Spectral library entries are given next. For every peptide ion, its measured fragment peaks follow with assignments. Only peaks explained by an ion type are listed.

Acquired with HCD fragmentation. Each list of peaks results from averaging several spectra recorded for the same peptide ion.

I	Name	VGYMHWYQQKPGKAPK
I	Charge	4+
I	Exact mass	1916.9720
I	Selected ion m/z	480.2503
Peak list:
799.907 = 2 = y_13^2+;
734.393 = 4 = y_12^2+;
665.863 = 5 = y_11^2+;
606.972 = 100 = y_15^3+;
597.372 = 13 = y_6;
587.965 = 25 = y_14^3+;
572.826 = 3 = y_10^2+;
533.611 = 6 = y_13^3+;
489.931 = 4 = y_12^3+;
489.187 = 2 = internal-GYMH;
482.784 = 1 = y_9-NH3^2+;
475.996 = 9 = precursor-NH3^4+;
475.746 = 10 = precursor-H2O^4+;
444.245 = 2 = y_11^3+;
441.221 = 1 = y_14^4+;
354.211 = 3 = internal-QKP;
315.201 = 1 = y_3;
299.188 = 3 = y_6^2+;
269.105 = 1 = internal-MH;
244.164 = 3 = y_2;
226.154 = 2 = y_2-H2O;
159.091 = 1 = imm(W);
157.096 = 4 = b_2
$$$$
Match probability: 99%

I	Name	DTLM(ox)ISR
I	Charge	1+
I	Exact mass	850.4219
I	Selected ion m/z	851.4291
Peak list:
787.430 = 100 = precursor-CH4SO;
736.400 = 2 = y_6;
672.402 = 21 = y_6-CH4SO;
477.201 = 4 = b_4;
413.205 = 13 = b_4-CH4SO;
375.237 = 2 = y_3;
330.166 = 9 = b_3;
262.150 = 3 = y_2;
217.081 = 4 = b_2;
175.119 = 20 = y_1;
112.087 = 3 = imm(R-NH3);
86.097 = 4 = imm(L/I)
$$$$
Match probability: 99%